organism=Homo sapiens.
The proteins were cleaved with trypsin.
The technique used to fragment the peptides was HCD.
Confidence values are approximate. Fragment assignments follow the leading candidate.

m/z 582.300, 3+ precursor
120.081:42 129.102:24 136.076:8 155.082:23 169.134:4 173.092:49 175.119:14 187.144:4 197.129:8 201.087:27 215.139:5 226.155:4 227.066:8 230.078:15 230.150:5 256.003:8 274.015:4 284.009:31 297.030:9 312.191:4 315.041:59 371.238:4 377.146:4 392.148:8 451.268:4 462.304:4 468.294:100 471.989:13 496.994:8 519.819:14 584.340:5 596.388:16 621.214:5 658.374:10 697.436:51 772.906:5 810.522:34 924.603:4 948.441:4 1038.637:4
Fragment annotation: 175.119 is y1; 371.238 is y3; 468.294 is y4; 596.388 is y5; 697.436 is y6; 810.522 is y7; 462.304 is y8^2; 1038.637 is y9; 519.819 is y9^2; 584.340 is y10^2; 772.906 is y13^2; 201.087 is b2; 451.268 is y4-NH3; 173.092 is a2; 169.134 is internal-PV-CO; 187.144 is internal-IT-CO; 197.129 is internal-PV; 215.139 is internal-IT; 226.155 is internal-KP; 230.150 is internal-TK; 392.148 is internal-N(deam)FE; 120.081 is imm(F)
Assignment: AEDN(deam)FEDIITKPPVR
Probability correct: 95%
Matched intensity: 63%
Backbone bonds with an ion: 10 of 14
Organism: Homo sapiens
Precursor neutral mass: 1743.878 Da
Stretches of unproven order: A1-E2, D3-F5, P13-V14